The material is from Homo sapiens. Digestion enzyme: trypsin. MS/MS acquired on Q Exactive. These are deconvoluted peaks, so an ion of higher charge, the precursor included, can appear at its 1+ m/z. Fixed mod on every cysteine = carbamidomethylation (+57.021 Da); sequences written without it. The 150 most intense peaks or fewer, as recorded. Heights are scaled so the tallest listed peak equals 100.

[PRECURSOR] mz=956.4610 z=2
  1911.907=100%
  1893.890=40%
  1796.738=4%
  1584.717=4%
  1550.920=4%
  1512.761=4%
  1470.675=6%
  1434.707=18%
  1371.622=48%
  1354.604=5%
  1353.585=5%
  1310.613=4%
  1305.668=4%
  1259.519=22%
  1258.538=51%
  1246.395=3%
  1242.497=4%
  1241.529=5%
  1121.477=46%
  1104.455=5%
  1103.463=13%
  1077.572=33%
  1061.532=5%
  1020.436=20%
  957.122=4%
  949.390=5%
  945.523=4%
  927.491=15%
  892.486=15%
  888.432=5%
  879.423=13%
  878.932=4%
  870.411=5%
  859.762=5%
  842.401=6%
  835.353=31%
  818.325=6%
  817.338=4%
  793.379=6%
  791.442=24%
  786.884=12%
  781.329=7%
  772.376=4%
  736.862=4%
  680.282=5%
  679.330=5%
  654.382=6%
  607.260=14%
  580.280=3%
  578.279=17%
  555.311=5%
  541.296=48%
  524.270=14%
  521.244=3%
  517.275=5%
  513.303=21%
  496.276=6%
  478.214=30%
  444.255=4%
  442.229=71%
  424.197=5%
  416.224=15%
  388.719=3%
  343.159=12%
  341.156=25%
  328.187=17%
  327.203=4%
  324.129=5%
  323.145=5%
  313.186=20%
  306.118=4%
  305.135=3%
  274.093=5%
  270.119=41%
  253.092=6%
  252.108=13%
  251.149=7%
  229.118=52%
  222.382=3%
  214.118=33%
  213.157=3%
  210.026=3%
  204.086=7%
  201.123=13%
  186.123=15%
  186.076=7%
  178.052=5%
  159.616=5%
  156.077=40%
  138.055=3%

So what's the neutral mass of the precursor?
1910.907 Da. Working: subtract the proton mass 1.00728 from the m/z, then multiply by 2.

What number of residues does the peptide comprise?
Length: 17 residues.

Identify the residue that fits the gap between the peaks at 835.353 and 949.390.
The spacing comes out at 114.037. That corresponds to asparagine (N), residue mass 114.043.

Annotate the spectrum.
{"156.08": "y1", "270.12": "y2", "341.16": "y3", "478.21": "y4", "607.26": "y5", "835.35": "y7", "949.39": "y8", "1020.44": "y9", "1121.48": "y10", "1258.54": "y11", "1371.62": "y12", "1470.68": "y13", "1584.72": "y14", "842.40": "y15^2", "229.12": "b2", "328.19": "b3", "442.23": "b4", "541.30": "b5", "654.38": "b6", "791.44": "b7", "892.49": "b8", "1077.57": "b10", "1305.67": "b12", "1434.71": "b13", "878.93": "b16^2", "252.11": "y2-H2O", "253.09": "y2-NH3", "323.15": "y3-H2O", "324.13": "y3-NH3", "817.34": "y7-H2O", "818.33": "y7-NH3", "1103.46": "y10-H2O", "1241.53": "y11-NH3", "524.27": "b5-NH3", "945.52": "b9-H2O", "870.41": "b16-NH3^2", "201.12": "a2", "513.30": "a5", "1911.91": "p", "186.12": "internal VN-CO", "214.12": "internal VN", "251.15": "internal IH", "313.19": "internal VNV", "327.20": "internal NVI", "343.16": "internal EVN", "424.20": "internal HTAN", "680.28": "internal PMEHAN"}

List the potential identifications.
  VEVNVIHTANPMEHANH | 99%

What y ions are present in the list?
y1, y2, y3, y4, y5, y7, y8, y9, y10, y11, y12, y13, y14 and y15.

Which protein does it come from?
Calsyntenin-1 (CLSTN1, O94985), residues 808 to 824.

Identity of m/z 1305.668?
Assignment for m/z 1305.668: b12, i.e. the first 12 residues (VEVNVIHTANPM), charge 1+.